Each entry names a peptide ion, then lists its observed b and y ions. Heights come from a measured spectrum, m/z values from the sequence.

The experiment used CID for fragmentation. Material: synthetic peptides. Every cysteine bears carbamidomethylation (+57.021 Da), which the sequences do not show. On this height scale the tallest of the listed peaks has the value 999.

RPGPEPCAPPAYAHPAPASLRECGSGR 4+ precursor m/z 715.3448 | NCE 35
254.161 [10] (b2)
433.203 [20] (b8^2+)
481.729 [40] (b9^2+)
498.913 [50] (y14^3+)
530.256 [20] (b10^2+)
536.225 [10] (y5)
537.278 [40] (b5)
565.774 [40] (b11^2+)
576.946 [20] (y16^3+)
595.291 [50] (y11^2+)
600.625 [10] (y17^3+)
613.298 [10] (b18^3+)
630.809 [50] (y12^2+)
632.976 [40] (y18^3+)
634.331 [20] (b6)
642.309 [30] (b19^3+)
647.306 [60] (b12^2+)
665.267 [370] (y6)
679.336 [999] (y13^2+)
680.004 [310] (b20^3+)
682.824 [140] (b13^2+)
689.006 [60] (y20^3+)
732.037 [20] (b21^3+)
742.349 [10] (y21^3+)
747.865 [160] (y14^2+)
751.354 [170] (b14^2+)
774.700 [40] (y22^3+)
775.052 [50] (b22^3+)
783.384 [80] (y15^2+)
794.361 [10] (b7)
799.880 [20] (b15^2+)
835.399 [30] (b16^2+)
847.402 [20] (b24^3+)
850.065 [10] (y24^3+)
864.915 [60] (y16^2+)
865.398 [180] (b8)
869.073 [30] (y25^3+)
876.413 [20] (b25^3+)
895.420 [20] (b26^3+)
900.434 [40] (y17^2+)
901.424 [50] (y26^3+)
919.444 [20] (b18^2+)
934.452 [10] (y8)
948.960 [170] (y18^2+)
962.960 [40] (b19^2+)
997.487 [110] (y19^2+)
1033.005 [20] (y20^2+)
1130.541 [20] (b11)
1293.604 [20] (b12)
1364.642 [70] (b13)

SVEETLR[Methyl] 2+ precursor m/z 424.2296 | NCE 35
187.108 [320] (b2)
189.135 [40] (y1)
302.219 [30] (y2)
316.150 [60] (b3)
331.179 [140] (y5^2+)
380.714 [10] (y6^2+)
403.266 [70] (y3)
445.193 [30] (b4)
532.309 [160] (y4)
546.241 [10] (b5)
661.352 [999] (y5)

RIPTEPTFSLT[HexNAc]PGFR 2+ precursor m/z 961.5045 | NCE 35
468.293 [30] (b4)
476.262 [140] (y4)
597.336 [480] (b5)
780.389 [30] (y5)
795.436 [20] (b7)
883.454 [10] (y14^2+)
893.473 [40] (y6)
942.504 [40] (b8)
980.505 [40] (y7)
1029.536 [30] (b9)
1127.573 [40] (y8)
1142.620 [60] (b10)
1228.621 [20] (y9)
1325.674 [999] (y10)
1446.747 [70] (b11)
1454.716 [50] (y11)
1555.764 [20] (y12)
1600.822 [10] (b13)
1652.817 [390] (y13)
1747.890 [90] (b14)
1765.901 [130] (y14)

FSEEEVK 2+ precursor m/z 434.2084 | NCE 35
147.113 [60] (y1)
235.108 [320] (b2)
246.181 [200] (y2)
317.158 [10] (y5^2+)
360.674 [20] (y6^2+)
364.150 [30] (b3)
375.224 [40] (y3)
493.193 [30] (b4)
504.266 [190] (y4)
622.235 [110] (b5)
633.309 [999] (y5)
720.341 [569] (y6)
721.304 [220] (b6)

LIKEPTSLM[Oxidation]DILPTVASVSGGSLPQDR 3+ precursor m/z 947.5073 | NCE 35
341.710 [20] (b6^2+)
418.204 [10] (y3)
441.768 [20] (b8^2+)
484.313 [30] (b4)
515.257 [949] (y4)
551.778 [20] (y11^2+)
572.800 [10] (b10^2+)
581.366 [40] (b5)
628.341 [280] (y5)
629.342 [100] (b11^2+)
636.831 [10] (y13^2+)
682.413 [30] (b6)
685.884 [60] (b12^2+)
687.355 [10] (y14^2+)
715.373 [200] (y6)
735.881 [130] (y15^2+)
769.445 [40] (b7)
772.395 [330] (y7)
784.934 [10] (b14^2+)
792.423 [130] (y16^2+)
829.416 [589] (y8)
834.468 [160] (b15^2+)
869.987 [180] (b16^2+)
882.529 [60] (b8)
906.479 [50] (y18^2+)
913.503 [50] (b17^2+)
916.448 [999] (y9)
963.037 [50] (b18^2+)
979.996 [20] (y19^2+)
1006.553 [210] (b19^2+)
1015.517 [140] (y10)
1029.565 [50] (b9)
1035.064 [200] (b20^2+)
1036.538 [50] (y20^2+)
1063.574 [100] (b21^2+)
1080.054 [40] (y21^2+)
1102.549 [230] (y11)
1107.090 [220] (b22^2+)
1130.578 [20] (y22^2+)
1144.592 [160] (b10)
1163.632 [699] (b23^2+)
1173.586 [230] (y12)
1179.104 [50] (y23^2+)
1212.159 [20] (b24^2+)
1243.626 [50] (y24^2+)
1257.676 [130] (b11)
1272.654 [30] (y13)
1276.188 [20] (b25^2+)
1307.673 [40] (y25^2+)
1333.702 [40] (b26^2+)
1370.760 [200] (b12)
1373.702 [20] (y14)
1470.755 [130] (y15)
1583.839 [20] (y16)
1738.966 [20] (b16)

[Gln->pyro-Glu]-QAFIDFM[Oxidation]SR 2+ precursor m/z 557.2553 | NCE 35
175.119 [30] (y1)
262.151 [70] (y2)
330.145 [60] (b3)
392.687 [40] (y6^2+)
409.186 [150] (y3)
443.229 [440] (b4)
466.221 [180] (y7^2+)
501.739 [40] (y8^2+)
671.282 [999] (y5)
705.324 [110] (b6)
784.366 [70] (y6)
852.360 [90] (b7)
939.392 [40] (b8)

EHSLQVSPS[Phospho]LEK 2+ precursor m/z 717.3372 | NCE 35
267.109 [280] (b2)
276.155 [90] (y2)
347.680 [70] (b6^2+)
354.141 [190] (b3)
370.665 [110] (y6^2+)
389.239 [120] (y3)
391.196 [90] (b7^2+)
420.199 [70] (y7^2+)
467.225 [120] (b4)
484.228 [110] (y8^2+)
523.221 [30] (b9^2+)
556.238 [380] (y4)
579.763 [110] (b10^2+)
584.286 [210] (y10^2+)
595.283 [320] (b5)
644.284 [300] (b11^2+)
652.816 [50] (y11^2+)
653.291 [999] (y5)
694.352 [649] (b6)
740.323 [899] (y6)
781.384 [230] (b7)
839.391 [390] (y7)
878.437 [40] (b8)
967.450 [100] (y8)
1045.435 [80] (b9)
1080.534 [180] (y9)
1167.566 [400] (y10)
1287.562 [130] (b11)

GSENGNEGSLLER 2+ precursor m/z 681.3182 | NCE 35
274.103 [40] (b3)
304.162 [390] (y2)
337.695 [30] (y6^2+)
388.146 [80] (b4)
402.217 [20] (y7^2+)
417.246 [539] (y3)
445.168 [60] (b5)
459.238 [20] (y8^2+)
530.330 [360] (y4)
544.770 [210] (y10^2+)
559.211 [130] (b6)
609.291 [210] (y11^2+)
617.362 [709] (y5)
652.807 [450] (y12^2+)
674.383 [999] (y6)
688.253 [50] (b7)
745.275 [110] (b8)
803.426 [519] (y7)
832.307 [100] (b9)
917.469 [300] (y8)
945.391 [120] (b10)
974.490 [340] (y9)
1058.475 [110] (b11)
1088.533 [240] (y10)
1187.517 [110] (b12)